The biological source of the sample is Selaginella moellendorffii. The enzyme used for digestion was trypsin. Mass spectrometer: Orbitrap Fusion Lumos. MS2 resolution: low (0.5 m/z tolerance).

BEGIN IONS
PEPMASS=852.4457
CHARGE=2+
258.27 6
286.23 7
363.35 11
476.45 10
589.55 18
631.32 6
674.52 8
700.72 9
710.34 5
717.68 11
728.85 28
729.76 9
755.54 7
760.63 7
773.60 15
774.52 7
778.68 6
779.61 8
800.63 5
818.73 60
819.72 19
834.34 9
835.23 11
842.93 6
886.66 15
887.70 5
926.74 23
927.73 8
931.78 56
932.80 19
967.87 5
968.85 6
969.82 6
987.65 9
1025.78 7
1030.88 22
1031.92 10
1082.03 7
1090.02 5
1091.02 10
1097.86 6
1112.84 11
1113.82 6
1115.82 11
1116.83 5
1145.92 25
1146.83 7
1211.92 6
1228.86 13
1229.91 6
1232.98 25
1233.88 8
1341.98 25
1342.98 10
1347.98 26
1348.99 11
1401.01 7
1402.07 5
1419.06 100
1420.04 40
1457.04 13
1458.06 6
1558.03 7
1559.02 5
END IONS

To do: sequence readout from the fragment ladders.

Converting the precursor at m/z 852.4457 (2+) to neutral mass gives 1702.877 Da.

y ladder, starting at 19.018 for water plus a proton, read from the C-terminus:
y ion 363.35: +344.33 = an unassigned stretch
y ion 476.45: +113.10 = L/I
y ion 589.55: +113.10 = L/I
y ion 717.68: +128.13 = K/Q
y ion 818.73: +101.05 = T
y ion 931.78: +113.05 = L/I
y ion 1030.88: +99.10 = V
y ion 1145.92: +115.04 = D
y ion 1232.98: +87.06 = S
y ion 1347.98: +115.00 = D
y ion 1419.06: +71.08 = A
Delta mass, final y ion to intact peptide (MH+): 284.82 = tentatively E + R, or V + W, order unknown

b series (read from the N-terminus; start 1.007, a proton):
b ion 674.52: +673.51 = an unassigned stretch
b ion 773.60: +99.08 = V
b ion 886.66: +113.06 = L/I
b ion 987.65: +100.99 = T
b ion 1115.82: +128.17 = K/Q
b ion 1228.86: +113.04 = L/I
b ion 1341.98: +113.12 = L/I
b ion 1457.04: +115.06 = D
b ion 1558.03: +100.99 = T
Subtracting water and the last b ion from MH+: 127.84 = K/Q

Partial sequence: [gap 284.82]ADSDVLT(K/Q)LLDT(K/Q). Leu and Ile weigh the same, so both are written L.

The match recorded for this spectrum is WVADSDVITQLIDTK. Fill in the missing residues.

The gap of 284.82 is WV, calculated 285.148.
Peptide mass: 1702.878 Da (calculated).

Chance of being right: 99%
Fragment assignments:
- y13, 1419.06
- y7, 818.73
- y8, 931.78
- y13 isotope, 1420.04
- y12, 1347.98
- b12, 1341.98
- y11, 1232.98
- y10, 1145.92
- y9, 1030.88
- y8 isotope, 932.80
- y7 isotope, 819.72
- y5, 589.55
- b8, 886.66
- b7, 773.60
- b11, 1228.86
- b13, 1457.04
- y3, 363.35
- y6, 717.68
- y12 isotope, 1348.99
- b10, 1115.82
- y4, 476.45
- y9 isotope, 1031.92
- b12 isotope, 1342.98
- b9, 987.65
- y6-NH3, 700.72
- y11 isotope, 1233.88
- b6, 674.52
- b7-H2O, 755.54
- y10 isotope, 1146.83
- y13-H2O, 1401.01
- b14, 1558.03
- b7 isotope, 774.52
- b13 isotope, 1458.06
- b11-NH3, 1211.92
- b9-H2O, 969.82
- a2, 258.27
- b10-H2O, 1097.86
- b11 isotope, 1229.91
- b8 isotope, 887.70
- y13²⁺, 710.34
- y13-H2O isotope, 1402.07
- b10 isotope, 1116.83
- b14 isotope, 1559.02
- y7-H2O, 800.63